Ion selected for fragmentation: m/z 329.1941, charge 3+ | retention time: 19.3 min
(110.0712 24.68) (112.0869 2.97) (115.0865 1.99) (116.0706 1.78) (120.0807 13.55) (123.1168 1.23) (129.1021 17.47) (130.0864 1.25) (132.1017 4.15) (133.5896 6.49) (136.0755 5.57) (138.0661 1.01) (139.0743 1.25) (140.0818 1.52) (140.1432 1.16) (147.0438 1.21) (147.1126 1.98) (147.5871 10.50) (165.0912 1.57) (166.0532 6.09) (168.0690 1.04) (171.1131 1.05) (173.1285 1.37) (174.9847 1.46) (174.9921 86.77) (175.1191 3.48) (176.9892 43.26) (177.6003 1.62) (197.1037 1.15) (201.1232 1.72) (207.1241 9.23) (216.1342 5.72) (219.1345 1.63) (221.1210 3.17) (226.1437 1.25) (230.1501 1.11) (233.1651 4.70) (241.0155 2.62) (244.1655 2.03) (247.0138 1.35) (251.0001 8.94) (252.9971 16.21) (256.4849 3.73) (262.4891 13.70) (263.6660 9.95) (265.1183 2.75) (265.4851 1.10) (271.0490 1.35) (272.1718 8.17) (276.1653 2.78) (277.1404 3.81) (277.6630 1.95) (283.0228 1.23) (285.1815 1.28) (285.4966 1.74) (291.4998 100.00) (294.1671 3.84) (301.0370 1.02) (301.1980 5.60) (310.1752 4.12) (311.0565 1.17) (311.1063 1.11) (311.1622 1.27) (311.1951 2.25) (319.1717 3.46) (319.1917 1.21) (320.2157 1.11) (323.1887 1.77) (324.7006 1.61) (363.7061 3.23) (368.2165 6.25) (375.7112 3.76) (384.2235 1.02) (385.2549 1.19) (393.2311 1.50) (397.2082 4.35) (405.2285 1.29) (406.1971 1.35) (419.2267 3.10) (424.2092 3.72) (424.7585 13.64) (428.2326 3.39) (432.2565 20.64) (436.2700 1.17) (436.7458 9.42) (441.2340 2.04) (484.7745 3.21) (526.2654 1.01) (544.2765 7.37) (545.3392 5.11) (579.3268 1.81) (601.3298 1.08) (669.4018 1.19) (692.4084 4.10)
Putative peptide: HRFLGRSL
Est. probability: 0.99
Modifications: none
Formula: C44H72N16O10
Intensity explained: 22%
Cleavages seen: 6 of 7
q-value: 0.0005
Taxon: Homo sapiens
Observed mass: 984.560 Da
Order not fixed by the main ion series: G5-R6
Fragment annotation: imm H (110.07), imm R-17 (112.09), imm F (120.08), y1 (132.10), b2-17^2+ (139.07), b2^2+ (147.59), y2-18 (201.12), y2 (219.13), b3^2+ (221.12), b2-17 (277.14), b4^2+ (277.66), b2 (294.17), prec-18^3+ (323.19), b6-17^2+ (375.71), b6^2+ (384.22), b7-17^2+ (419.23), b3-17 (424.21), y7^2+ (424.76), y4 (432.26), b3 (441.23), y5 (545.34), y6 (692.41)

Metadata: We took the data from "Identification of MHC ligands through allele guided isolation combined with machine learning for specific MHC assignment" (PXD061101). The analysed material came from Homo sapiens. The sample: strain: LP-1; material: cell line MHC class I immunopeptides; extract: 35% acetonitrile C18 elution. Digestion protocol: none (no protease). MS instrument: Q Exactive | fragmentation: HCD.